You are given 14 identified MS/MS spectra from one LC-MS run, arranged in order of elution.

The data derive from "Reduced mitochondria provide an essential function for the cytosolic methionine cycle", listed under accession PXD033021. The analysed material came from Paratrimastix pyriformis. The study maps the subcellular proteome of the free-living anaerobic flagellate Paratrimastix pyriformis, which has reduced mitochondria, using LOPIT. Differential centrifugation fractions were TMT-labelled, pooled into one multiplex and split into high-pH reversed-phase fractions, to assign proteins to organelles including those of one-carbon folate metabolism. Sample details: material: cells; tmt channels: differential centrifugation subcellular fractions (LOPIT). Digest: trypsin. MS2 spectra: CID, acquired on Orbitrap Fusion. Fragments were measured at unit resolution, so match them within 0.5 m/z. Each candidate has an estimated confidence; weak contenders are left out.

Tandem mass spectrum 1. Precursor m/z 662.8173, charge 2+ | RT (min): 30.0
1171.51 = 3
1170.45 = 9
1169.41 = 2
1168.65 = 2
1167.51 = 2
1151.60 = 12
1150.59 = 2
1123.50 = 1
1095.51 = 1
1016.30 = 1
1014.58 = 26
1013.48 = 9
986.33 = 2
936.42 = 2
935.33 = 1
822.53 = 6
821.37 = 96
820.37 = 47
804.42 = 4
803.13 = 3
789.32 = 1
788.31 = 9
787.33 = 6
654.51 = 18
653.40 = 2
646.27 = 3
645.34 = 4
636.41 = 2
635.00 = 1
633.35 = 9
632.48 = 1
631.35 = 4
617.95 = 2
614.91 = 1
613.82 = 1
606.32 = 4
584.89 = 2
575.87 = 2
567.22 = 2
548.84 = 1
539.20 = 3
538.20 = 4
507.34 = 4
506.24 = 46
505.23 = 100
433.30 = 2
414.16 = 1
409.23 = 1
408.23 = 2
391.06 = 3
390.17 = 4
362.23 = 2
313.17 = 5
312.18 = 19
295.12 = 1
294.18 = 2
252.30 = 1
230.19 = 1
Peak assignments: 312.18 y2; 390.17 b1; 505.23 b2; 506.24 b2 isotope; 538.20 y4; 645.34 a4; 654.51 precursor-NH3++; 787.33 b5; 820.37 y7; 1013.48 b7; 1150.59 b8
Putative IDs:
* (+229.16)-C(+57.02)DPANPEHR (99%)
Precursor error: +0.6 ppm; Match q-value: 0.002; Observed mass: 1323.620 Da

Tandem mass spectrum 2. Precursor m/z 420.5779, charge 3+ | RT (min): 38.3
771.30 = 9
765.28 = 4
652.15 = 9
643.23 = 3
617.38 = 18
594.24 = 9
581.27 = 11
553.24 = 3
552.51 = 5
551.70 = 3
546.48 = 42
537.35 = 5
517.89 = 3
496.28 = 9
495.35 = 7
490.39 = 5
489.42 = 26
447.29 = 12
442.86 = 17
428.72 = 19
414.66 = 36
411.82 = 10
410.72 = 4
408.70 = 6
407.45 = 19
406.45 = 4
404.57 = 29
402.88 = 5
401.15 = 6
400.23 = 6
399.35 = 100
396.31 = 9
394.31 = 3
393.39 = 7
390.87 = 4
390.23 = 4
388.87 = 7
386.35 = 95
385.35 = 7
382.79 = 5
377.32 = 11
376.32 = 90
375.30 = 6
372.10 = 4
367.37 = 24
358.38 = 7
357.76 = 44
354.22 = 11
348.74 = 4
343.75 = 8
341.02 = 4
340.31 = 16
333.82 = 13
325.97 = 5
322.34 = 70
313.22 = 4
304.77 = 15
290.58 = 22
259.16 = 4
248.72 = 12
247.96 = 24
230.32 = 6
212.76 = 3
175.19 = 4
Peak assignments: 322.34 b3++; 357.76 b4++; 367.37 b1; 376.32 y1; 377.32 y1 isotope; 382.79 y5++; 386.35 b5++; 414.66 precursor-H2O+++; 442.86 b6++; 447.29 y6++; 489.42 y2; 490.39 y2 isotope; 496.28 b2; 546.48 y3; 617.38 y4; 771.30 b5
Putative IDs:
* (+229.16)-HEM(+15.99)AGIK(+229.16) (99%)
Precursor error: +0.7 ppm; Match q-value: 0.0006; Observed mass: 1258.712 Da

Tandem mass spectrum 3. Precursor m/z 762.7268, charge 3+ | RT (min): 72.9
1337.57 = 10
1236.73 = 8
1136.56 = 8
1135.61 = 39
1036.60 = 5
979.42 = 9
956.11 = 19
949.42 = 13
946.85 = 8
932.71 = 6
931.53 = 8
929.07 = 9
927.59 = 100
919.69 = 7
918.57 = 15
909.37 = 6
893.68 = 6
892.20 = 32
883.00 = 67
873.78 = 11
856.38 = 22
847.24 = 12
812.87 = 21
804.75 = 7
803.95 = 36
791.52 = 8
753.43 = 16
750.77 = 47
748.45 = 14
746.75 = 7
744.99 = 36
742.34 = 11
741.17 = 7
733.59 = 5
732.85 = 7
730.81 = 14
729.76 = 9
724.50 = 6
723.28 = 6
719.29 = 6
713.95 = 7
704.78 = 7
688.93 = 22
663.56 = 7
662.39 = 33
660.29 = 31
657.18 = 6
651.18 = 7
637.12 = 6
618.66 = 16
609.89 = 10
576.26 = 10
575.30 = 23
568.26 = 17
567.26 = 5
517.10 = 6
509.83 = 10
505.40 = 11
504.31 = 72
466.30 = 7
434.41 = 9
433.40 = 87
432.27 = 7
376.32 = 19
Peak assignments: 376.32 y1; 433.40 y2; 434.41 y2 isotope; 504.31 y3; 505.40 y3 isotope; 509.83 b10-H2O++; 567.26 y10-H2O++; 568.26 b11++; 575.30 y4; 609.89 b12-H2O++; 618.66 b12++; 660.29 b13-H2O++; 662.39 y5; 663.56 y5 isotope; 688.93 b14-H2O++ or y13-H2O++; 724.50 y14-H2O++; 733.59 y14++; 748.45 b15++; 791.52 y6; 803.95 b16-H2O++; 812.87 b16++; 856.38 b17++; 883.00 b18-H2O++; 918.57 b19-H2O++; 927.59 b19++; 931.53 y8-H2O; 932.71 y8-H2O isotope; 946.85 b20-H2O++; 949.42 y8; 956.11 b20++; 979.42 b9; 1036.60 b10; 1135.61 b11; 1136.56 b11 isotope; 1236.73 b12; 1337.57 b13
Putative IDs:
* (+229.16)-SGATSGMASGVTTGTESAAGK(+229.16) (99%)
Precursor error: +0.5 ppm; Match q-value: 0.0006; Observed mass: 2285.159 Da

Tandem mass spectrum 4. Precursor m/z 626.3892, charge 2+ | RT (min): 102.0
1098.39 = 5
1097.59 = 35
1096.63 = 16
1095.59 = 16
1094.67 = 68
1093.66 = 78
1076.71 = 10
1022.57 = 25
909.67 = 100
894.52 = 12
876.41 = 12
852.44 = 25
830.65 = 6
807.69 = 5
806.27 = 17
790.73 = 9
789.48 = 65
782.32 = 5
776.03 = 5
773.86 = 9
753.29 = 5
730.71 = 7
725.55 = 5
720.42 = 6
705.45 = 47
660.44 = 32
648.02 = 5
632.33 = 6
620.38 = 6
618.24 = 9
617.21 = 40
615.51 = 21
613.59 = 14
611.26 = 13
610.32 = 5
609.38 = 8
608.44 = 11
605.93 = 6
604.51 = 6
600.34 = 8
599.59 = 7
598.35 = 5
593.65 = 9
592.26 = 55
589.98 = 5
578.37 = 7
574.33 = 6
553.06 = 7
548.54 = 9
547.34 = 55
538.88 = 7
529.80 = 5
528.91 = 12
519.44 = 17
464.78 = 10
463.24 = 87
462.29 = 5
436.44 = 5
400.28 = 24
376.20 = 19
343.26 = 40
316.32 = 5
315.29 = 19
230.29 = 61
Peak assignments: 315.29 a1; 343.26 b1; 376.20 y1; 400.28 b2; 463.24 y2; 519.44 a3; 547.34 b3; 574.33 y3-H2O; 592.26 y3; 617.21 precursor-H2O++; 660.44 b4; 705.45 y4; 789.48 b5; 852.44 y5; 876.41 b6; 909.67 y6
Putative IDs:
* (+229.16)-LGFIESK(+229.16) (99%)
Precursor error: -0.1 ppm; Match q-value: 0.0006; Observed mass: 1250.764 Da

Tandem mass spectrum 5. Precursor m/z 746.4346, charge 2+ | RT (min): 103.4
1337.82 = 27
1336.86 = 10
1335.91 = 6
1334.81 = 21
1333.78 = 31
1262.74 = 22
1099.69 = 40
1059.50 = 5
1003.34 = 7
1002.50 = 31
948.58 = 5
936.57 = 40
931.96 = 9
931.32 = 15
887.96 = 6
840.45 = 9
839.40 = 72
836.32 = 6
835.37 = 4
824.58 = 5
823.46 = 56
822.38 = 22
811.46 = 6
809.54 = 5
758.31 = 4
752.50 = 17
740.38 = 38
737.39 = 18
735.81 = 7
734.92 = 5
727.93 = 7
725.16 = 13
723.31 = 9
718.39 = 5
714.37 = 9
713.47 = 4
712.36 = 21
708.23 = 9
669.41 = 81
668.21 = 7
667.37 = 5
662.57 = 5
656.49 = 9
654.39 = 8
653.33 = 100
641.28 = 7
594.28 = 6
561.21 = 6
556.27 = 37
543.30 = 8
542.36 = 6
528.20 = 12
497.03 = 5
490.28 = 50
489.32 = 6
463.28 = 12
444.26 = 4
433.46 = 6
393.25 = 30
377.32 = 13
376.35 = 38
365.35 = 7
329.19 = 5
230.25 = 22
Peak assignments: 365.35 a1; 376.35 y1; 377.32 y1 isotope; 393.25 b1; 433.46 y2; 490.28 y3; 528.20 a2; 556.27 b2; 641.28 a3; 653.33 y4; 654.39 y4 isotope; 669.41 b3; 712.36 a4; 737.39 precursor-H2O++; 740.38 b4; 752.50 y5; 811.46 a5; 823.46 y6; 824.58 y6 isotope; 839.40 b5; 840.45 b5 isotope; 936.57 y7; 1002.50 b6; 1003.34 b6 isotope; 1059.50 b7; 1099.69 y8
Putative IDs:
* (+229.16)-YYLAVYGGK(+229.16) (99%)
Precursor error: +0.5 ppm; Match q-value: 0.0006; Observed mass: 1490.855 Da

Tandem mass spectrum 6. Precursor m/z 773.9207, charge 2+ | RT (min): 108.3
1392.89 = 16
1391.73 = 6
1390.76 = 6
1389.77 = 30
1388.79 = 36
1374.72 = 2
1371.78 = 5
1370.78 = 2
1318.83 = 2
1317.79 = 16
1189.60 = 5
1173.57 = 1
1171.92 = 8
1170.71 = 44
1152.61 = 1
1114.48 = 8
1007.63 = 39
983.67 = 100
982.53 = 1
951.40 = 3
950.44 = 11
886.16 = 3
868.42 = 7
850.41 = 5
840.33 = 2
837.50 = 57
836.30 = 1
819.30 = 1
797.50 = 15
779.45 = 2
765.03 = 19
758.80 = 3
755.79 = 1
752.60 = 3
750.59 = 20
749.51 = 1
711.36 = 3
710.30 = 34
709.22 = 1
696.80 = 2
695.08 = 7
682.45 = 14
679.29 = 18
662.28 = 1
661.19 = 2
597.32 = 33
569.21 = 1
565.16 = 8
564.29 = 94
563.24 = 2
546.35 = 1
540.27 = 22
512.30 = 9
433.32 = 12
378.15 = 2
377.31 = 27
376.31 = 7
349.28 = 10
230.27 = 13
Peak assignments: 349.28 a1; 376.31 y1; 377.31 b1; 378.15 b1 isotope; 433.32 y2; 512.30 a2; 540.27 b2; 564.29 y3; 565.16 y3 isotope; 597.32 b3; 679.29 y4; 682.45 a4; 710.30 b4; 711.36 b4 isotope; 750.59 y5; 765.03 precursor-H2O++; 797.50 b5; 837.50 y6; 850.41 b6-H2O; 868.42 b6; 950.44 y7; 951.40 y7 isotope; 983.67 b7; 1007.63 y8; 1114.48 b8; 1170.71 y9
Putative IDs:
* (+229.16)-FYGISADMGK(+229.16) (99%)
Precursor error: +0.1 ppm; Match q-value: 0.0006; Observed mass: 1545.827 Da

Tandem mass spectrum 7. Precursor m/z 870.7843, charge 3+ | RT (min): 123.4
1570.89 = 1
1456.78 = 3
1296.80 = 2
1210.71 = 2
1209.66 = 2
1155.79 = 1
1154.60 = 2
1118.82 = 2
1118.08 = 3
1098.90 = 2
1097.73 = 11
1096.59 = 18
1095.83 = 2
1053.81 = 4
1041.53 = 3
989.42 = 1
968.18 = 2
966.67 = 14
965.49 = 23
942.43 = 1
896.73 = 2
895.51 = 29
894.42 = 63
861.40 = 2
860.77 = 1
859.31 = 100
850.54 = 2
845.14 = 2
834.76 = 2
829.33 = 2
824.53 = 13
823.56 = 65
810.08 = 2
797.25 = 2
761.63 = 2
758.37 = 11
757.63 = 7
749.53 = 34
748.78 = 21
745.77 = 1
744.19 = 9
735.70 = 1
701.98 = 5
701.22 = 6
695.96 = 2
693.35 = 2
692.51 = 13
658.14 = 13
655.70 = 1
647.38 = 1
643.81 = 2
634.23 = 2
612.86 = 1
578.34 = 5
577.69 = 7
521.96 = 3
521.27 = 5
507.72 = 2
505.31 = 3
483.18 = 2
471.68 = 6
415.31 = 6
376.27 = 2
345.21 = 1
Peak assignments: 376.27 y1; 415.31 b5++; 471.68 b6++; 505.31 y2; 521.27 b7++; 658.14 b9++; 692.51 b4 or b10-H2O++; 701.22 b10++; 748.78 b11-H2O++; 758.37 b11++; 823.56 b12++; 859.31 b13++; 894.42 y5; 895.51 y5 isotope; 965.49 y6; 966.67 y6 isotope; 1041.53 b7; 1053.81 b16++; 1096.59 y7; 1097.73 y7 isotope; 1118.08 b17++; 1209.66 y8; 1210.71 y8 isotope; 1456.78 y10
Putative IDs:
* (+229.16)-DYPSHIVIC(+57.02)SIMAPYEEK(+229.16) (99%)
Precursor error: +1.4 ppm; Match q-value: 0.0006; Observed mass: 2609.331 Da

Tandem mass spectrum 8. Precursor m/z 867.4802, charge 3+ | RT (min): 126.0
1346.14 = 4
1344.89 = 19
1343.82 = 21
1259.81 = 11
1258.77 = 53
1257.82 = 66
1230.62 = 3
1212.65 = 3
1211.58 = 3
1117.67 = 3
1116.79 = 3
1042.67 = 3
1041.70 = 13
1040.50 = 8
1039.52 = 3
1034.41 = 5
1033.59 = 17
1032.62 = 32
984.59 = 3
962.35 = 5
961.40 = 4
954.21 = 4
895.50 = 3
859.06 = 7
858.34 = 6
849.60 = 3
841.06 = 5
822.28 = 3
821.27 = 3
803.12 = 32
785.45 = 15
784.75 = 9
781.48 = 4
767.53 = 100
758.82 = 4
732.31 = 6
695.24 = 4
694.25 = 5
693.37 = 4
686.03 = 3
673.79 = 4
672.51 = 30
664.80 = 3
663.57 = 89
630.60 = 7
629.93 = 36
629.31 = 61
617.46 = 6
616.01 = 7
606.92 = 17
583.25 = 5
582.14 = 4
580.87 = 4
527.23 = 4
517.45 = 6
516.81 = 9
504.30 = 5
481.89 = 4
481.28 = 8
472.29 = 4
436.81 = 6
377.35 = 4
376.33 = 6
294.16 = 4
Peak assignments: 472.29 b2; 516.81 b8++; 527.23 y5; 580.87 y12++; 629.31 y13++; 672.51 b11++; 686.03 y14++; 781.48 y8-NH3; 784.75 y16++; 895.50 y9; 1032.62 b8; 1033.59 b8 isotope; 1212.65 b10-H2O; 1230.62 b10; 1257.82 y13; 1258.77 y13 isotope; 1343.82 b11; 1344.89 b11 isotope
Putative IDs:
* (+229.16)-EIPYTGAAPTLPPPAPTGLPAPSR (90%)
Precursor error: -1.0 ppm; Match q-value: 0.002; Observed mass: 2599.419 Da

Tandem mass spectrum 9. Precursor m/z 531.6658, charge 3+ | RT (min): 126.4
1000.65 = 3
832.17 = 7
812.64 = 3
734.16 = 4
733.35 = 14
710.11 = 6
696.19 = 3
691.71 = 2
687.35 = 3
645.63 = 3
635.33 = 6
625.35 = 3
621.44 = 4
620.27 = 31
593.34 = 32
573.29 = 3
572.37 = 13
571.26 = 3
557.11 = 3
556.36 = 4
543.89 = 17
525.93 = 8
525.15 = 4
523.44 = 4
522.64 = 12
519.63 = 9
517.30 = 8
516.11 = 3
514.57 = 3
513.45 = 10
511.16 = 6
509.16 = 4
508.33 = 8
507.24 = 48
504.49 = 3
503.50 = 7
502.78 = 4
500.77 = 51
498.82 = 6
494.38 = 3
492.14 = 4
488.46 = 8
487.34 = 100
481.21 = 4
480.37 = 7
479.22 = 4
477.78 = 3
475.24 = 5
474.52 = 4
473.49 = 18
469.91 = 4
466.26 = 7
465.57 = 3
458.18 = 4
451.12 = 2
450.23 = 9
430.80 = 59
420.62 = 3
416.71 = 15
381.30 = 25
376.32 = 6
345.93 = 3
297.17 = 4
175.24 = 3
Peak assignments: 297.17 b3++; 381.30 b5++; 416.71 y7++; 430.80 b6++; 450.23 y3; 451.12 y3 isotope; 480.37 b2; 487.34 b7++; 500.77 y9++; 507.24 y4; 508.33 y4 isotope; 543.89 b8++; 572.37 b9++; 593.34 b3; 620.27 y5; 621.44 y5 isotope; 733.35 y6; 734.16 y6 isotope; 1000.65 y9
Putative IDs:
* (+229.16)-LHLPAVLLGFQR (99%)
Precursor error: -0.6 ppm; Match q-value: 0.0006; Observed mass: 1591.976 Da

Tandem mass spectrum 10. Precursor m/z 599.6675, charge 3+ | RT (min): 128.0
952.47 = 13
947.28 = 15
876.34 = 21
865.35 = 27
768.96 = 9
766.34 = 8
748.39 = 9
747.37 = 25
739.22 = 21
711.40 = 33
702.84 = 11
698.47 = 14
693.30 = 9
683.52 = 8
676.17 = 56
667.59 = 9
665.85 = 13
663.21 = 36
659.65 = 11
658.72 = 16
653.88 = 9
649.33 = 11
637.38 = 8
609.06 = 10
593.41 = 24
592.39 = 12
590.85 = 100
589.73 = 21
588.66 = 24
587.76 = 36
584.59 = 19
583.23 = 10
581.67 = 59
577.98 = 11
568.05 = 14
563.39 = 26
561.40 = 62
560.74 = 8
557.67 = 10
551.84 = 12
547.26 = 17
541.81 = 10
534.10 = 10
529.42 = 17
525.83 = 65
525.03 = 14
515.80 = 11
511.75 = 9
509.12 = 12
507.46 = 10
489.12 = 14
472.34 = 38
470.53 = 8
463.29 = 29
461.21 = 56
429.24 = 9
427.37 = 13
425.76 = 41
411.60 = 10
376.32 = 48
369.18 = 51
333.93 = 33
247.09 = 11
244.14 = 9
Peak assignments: 333.93 b4++; 369.18 b5++; 425.76 b6++; 461.21 b7++; 472.34 y4; 525.83 b8++; 529.42 b3; 561.40 b9++; 663.21 b11++; 676.17 y6; 747.37 y7; 748.39 y7 isotope; 876.34 y8
Putative IDs:
* (+229.16)-DLAHALAEAGFPSLR (99%)
Precursor error: +1.3 ppm; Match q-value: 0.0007; Observed mass: 1795.981 Da

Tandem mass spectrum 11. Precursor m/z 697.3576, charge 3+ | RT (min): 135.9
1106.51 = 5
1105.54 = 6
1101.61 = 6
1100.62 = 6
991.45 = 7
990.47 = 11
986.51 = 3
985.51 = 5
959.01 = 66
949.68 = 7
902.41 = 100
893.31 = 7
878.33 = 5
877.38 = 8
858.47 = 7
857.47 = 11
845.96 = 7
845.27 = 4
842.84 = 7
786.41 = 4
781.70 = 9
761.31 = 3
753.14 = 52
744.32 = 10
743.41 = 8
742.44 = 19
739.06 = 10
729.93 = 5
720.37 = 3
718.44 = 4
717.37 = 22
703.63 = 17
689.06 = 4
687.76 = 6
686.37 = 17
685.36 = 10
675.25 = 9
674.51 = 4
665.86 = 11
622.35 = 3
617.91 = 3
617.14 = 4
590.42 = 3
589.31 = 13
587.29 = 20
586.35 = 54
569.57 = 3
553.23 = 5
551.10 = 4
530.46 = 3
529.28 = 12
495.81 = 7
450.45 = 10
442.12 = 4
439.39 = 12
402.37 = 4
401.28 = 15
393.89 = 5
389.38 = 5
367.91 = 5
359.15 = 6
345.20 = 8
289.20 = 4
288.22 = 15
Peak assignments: 288.22 y2; 345.20 b1; 401.28 y3; 402.37 y3 isotope; 439.39 b5++; 529.28 y4; 530.46 y4 isotope; 586.35 y5; 587.29 y5 isotope; 589.31 b3; 590.42 b3 isotope; 665.86 b9-H2O++; 675.25 b9++; 685.36 y6; 703.63 b10++; 717.37 b4; 718.44 b4 isotope; 742.44 y7; 743.41 y7 isotope; 744.32 b11-H2O++ or b11-NH3++; 753.14 b11++; 781.70 b12++; 857.47 y8; 858.47 y8 isotope; 877.38 b5; 878.33 b5 isotope; 902.41 b14++; 985.51 y9; 986.51 y9 isotope; 990.47 b6; 991.45 b6 isotope; 1100.62 y10; 1105.54 b7; 1106.51 b7 isotope
Putative IDs:
* (+229.16)-DPFQC(+57.02)LDQDGVGQLIR (99%)
Precursor error: +2.1 ppm; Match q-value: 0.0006; Observed mass: 2089.051 Da

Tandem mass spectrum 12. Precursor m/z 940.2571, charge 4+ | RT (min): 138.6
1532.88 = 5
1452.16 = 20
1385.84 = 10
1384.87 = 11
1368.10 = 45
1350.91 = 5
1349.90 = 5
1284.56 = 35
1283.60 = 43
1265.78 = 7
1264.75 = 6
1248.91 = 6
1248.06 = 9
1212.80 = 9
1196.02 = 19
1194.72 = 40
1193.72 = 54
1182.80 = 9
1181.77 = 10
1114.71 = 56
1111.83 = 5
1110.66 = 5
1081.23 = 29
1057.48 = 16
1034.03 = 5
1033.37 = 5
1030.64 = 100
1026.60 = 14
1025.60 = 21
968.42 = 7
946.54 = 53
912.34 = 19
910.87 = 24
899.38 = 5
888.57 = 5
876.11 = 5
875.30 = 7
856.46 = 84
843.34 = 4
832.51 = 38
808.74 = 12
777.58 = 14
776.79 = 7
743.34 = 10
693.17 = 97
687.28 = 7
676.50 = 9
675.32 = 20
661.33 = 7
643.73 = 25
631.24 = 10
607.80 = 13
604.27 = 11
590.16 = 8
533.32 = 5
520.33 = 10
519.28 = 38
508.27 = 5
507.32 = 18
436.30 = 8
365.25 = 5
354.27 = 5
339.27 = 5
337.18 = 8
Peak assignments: 507.32 a3; 519.28 y4; 520.33 y4 isotope; 590.16 y5; 607.80 b9++; 643.73 b10++; 661.33 y6; 693.17 b11++; 743.34 y7-NH3; 875.30 b15++; 910.87 b16++; 1025.60 y10; 1026.60 y10 isotope; 1193.72 y12; 1194.72 y12 isotope; 1248.06 b24++; 1264.75 y13; 1283.60 b25++; 1384.87 b11; 1385.84 b11 isotope
Putative IDs:
* (+229.16)-FASHPNPAYAVPAPVAAPAPAPVAAPAPAPVAAPQQF (90%)
Precursor error: +0.3 ppm; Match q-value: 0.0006; Observed mass: 3756.999 Da

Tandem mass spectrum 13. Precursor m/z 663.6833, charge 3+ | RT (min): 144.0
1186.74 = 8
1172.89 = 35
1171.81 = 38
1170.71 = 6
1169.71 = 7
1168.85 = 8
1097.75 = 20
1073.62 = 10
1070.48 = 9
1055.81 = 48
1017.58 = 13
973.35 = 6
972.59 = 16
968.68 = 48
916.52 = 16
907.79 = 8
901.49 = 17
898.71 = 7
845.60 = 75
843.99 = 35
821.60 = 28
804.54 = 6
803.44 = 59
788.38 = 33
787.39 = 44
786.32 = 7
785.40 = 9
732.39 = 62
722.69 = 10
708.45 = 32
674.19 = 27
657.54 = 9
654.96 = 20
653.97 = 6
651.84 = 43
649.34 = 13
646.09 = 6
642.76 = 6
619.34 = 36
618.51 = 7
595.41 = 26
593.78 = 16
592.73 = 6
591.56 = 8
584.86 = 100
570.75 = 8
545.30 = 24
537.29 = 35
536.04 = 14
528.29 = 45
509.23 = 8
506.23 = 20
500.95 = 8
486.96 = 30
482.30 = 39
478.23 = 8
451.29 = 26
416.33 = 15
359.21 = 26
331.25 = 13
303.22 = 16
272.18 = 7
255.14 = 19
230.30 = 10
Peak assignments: 303.22 y2; 416.33 y3; 451.29 b6++; 486.96 b7++; 509.23 y8++; 528.29 b8-H2O++ or y4-NH3; 537.29 b8++; 545.30 y4 or b3; 584.86 b9-H2O++; 593.78 b9++; 649.34 b10-H2O++; 674.19 y5; 722.69 y12++ or b11++; 785.40 y6-H2O; 787.39 b12++; 803.44 y6; 804.54 y6 isotope; 843.99 b13++; 901.49 b6; 916.52 y7; 972.59 b7; 1017.58 y8; 1073.62 b8; 1186.74 b9
Putative IDs:
* (+229.16)-SLDDQLATLEEELQR (99%)
Precursor error: +0.8 ppm; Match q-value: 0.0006; Observed mass: 1988.028 Da

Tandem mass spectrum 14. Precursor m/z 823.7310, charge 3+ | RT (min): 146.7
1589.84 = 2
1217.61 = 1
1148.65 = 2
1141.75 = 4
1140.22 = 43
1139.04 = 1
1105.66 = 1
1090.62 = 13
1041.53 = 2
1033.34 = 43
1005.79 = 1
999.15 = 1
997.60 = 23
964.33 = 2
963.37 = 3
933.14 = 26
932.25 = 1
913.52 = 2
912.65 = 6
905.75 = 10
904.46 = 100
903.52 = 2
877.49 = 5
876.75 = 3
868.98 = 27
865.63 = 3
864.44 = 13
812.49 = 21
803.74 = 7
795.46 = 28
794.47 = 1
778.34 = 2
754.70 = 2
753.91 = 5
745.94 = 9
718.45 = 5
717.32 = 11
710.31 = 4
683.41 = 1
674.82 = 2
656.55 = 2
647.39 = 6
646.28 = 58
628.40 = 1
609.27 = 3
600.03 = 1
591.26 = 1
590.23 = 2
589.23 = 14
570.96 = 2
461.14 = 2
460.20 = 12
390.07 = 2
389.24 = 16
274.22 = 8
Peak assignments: 274.22 y2; 389.24 y3; 390.07 y3 isotope; 460.20 y4; 461.14 y4 isotope; 589.23 y5; 590.23 y5 isotope; 609.27 b10++; 646.28 y6; 647.39 y6 isotope; 717.32 y7; 753.91 b13++; 778.34 b5; 864.44 y8; 865.63 y8 isotope; 876.75 b15++; 903.52 b16-H2O++; 904.46 a7; 912.65 b16++; 963.37 y9; 964.33 y9 isotope
Putative IDs:
* (+229.16)-LMGSC(+57.02)PGEGVM(+15.99)AAVFAGEADVR (99%)
Precursor error: +0.4 ppm; Observed mass: 2468.171 Da